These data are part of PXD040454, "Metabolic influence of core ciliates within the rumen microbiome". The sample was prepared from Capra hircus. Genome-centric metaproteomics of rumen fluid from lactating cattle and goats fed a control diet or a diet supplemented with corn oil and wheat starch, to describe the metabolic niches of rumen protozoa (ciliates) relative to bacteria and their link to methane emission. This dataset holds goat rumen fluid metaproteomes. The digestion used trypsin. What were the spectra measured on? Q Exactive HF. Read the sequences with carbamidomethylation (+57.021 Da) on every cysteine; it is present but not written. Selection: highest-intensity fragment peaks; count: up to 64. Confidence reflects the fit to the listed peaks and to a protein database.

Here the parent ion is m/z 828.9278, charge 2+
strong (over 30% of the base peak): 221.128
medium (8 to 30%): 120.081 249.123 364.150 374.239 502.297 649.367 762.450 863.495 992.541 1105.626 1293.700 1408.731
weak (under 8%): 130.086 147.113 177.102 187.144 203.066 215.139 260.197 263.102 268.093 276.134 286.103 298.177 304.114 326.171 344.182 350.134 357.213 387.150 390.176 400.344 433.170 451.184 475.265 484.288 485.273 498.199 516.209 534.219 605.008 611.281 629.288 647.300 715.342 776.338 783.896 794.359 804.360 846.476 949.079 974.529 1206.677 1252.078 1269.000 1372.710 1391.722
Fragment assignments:
imm. F 120.081
y1-NH3 130.086
y1 147.113
internal-TL-CO 187.144
internal-DS 203.066
internal-TL 215.139
a2 221.128
b2 249.123
y2 260.197
internal-FD 263.102
internal-FQ 276.134
internal-DST-H2O 286.103
internal-DST 304.114
internal-TLE-H2O 326.171
internal-TLE 344.182
internal-FDS 350.134
y3-NH3 357.213
b3 364.150
y3 374.239
internal-FQN 390.176
b4-H2O 433.170
b4 451.184
y4-H2O 484.288
y4-NH3 485.273
y4 502.297
b5-H2O 534.219
b6-H2O 647.300
y5 649.367
y6 762.450
b7-H2O 776.338
b7 794.359
y7-NH3 846.476
y7 863.495
y8-H2O 974.529
y8 992.541
y9 1105.626
y10 1206.677
y11 1293.700
y12 1408.731
Interpretation: TFDSTLETIFQNLK (confidence 99%)
Calculated monoisotopic mass: 1655.8407 Da
Error: +0.2 ppm
Matched intensity: 91%
Cleavages seen: 12 of 13
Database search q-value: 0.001
Observed mass: 1655.841 Da
Residues the ladder does not order: T1-F2